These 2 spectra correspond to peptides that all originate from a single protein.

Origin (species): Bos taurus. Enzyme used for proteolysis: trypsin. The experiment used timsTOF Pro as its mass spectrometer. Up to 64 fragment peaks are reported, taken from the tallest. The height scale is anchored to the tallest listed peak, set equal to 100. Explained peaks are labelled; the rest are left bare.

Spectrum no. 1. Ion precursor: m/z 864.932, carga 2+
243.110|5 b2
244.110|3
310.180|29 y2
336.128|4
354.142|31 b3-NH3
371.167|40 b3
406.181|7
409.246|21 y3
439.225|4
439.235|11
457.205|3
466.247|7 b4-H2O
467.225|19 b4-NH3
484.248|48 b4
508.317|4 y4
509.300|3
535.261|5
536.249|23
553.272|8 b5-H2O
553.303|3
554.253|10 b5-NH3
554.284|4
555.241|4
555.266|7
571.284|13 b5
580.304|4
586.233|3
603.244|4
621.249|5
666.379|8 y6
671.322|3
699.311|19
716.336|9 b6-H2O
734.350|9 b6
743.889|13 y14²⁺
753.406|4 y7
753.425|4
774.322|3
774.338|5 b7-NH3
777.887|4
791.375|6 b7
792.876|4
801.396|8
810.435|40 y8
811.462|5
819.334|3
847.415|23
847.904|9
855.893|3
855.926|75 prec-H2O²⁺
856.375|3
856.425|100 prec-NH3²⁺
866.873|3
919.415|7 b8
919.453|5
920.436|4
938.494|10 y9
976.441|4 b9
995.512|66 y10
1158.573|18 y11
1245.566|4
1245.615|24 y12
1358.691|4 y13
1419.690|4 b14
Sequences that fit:
- QNQISYGQGSGTVVYK - secure, 99%

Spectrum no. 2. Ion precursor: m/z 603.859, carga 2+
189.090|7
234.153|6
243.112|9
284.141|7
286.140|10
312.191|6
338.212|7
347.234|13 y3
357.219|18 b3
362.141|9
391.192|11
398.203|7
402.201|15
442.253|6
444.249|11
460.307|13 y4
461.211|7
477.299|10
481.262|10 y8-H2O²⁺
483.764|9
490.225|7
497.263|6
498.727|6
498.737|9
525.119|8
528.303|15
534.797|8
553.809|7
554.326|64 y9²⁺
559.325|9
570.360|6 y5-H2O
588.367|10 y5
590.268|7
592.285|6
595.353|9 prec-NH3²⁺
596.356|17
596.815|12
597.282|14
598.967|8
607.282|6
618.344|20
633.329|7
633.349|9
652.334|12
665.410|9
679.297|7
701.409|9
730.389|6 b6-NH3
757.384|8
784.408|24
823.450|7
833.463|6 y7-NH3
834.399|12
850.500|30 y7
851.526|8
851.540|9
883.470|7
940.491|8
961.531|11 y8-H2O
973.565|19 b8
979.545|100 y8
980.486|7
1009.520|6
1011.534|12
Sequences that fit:
- VKEYVQLISK - secure, 99%

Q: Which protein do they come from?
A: Olfactomedin 4 (OLFM4, F1MVJ8).

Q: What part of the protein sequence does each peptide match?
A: VKEYVQLISK (153-162), QNQISYGQGSGTVVYK (350-365).

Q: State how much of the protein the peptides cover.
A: Covered: 26 of 540 residues = 5%.